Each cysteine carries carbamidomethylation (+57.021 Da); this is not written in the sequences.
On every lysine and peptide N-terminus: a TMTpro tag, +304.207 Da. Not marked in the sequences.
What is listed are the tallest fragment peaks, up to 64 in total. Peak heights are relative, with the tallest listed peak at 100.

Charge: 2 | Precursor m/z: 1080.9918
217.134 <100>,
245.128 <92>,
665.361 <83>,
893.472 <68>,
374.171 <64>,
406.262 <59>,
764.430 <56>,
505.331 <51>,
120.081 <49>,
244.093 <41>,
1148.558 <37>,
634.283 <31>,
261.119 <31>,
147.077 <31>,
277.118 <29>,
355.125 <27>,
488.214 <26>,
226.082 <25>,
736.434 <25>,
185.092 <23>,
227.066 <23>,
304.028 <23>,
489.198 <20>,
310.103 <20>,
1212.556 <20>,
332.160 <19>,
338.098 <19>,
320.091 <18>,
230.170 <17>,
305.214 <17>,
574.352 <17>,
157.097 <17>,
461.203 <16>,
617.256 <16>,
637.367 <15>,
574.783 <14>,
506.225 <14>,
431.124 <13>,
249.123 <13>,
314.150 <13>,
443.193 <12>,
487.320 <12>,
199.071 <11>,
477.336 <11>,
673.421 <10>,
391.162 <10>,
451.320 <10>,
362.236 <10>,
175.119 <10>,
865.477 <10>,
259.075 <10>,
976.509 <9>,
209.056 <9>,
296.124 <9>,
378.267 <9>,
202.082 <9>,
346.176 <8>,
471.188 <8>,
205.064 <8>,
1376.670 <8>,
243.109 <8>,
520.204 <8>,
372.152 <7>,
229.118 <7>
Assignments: [(147.08, "y1"), (261.12, "y2"), (634.28, "y5"), (406.26, "b1"), (505.33, "b2"), (665.36, "b3"), (764.43, "b4"), (893.47, "b5"), (1212.56, "b8"), (243.11, "y2-H2O"), (244.09, "y2-NH3"), (372.15, "y3-H2O"), (520.20, "y4-NH3"), (617.26, "y5-NH3"), (487.32, "b2-H2O"), (976.51, "b6-CH4SO"), (1148.56, "b8-CH4SO"), (1376.67, "b10-CH4SO"), (378.27, "a1"), (477.34, "a2"), (637.37, "a3"), (736.43, "a4"), (865.48, "a5"), (314.15, "int SPF-H2O"), (320.09, "int M[+15.9949]GD"), (332.16, "int SPF"), (374.17, "int PFE"), (391.16, "int FEN"), (461.20, "int ESPF"), (488.21, "int VCVE"), (120.08, "imm F"), (305.21, "tag ion")]
Best hit: TVCVEM[+15.9949]GDVESPFENQ
P(correct): 99%
Formula: C84[13C]7H142N20[15N]2O34S2
Calculated mass: 2159.9676 Da
Bonds covered: 9 of 15
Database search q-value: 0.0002
Protein match: 4-trimethylaminobutyraldehyde dehydrogenase (Aldh9a1, A0A0G2JSI1)
Observed mass: 2159.969 Da

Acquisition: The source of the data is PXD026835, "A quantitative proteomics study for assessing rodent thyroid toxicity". Species: Rattus norvegicus. enzyme=trypsin. Note that the data were acquired on Q Exactive HF with HCD fragmentation.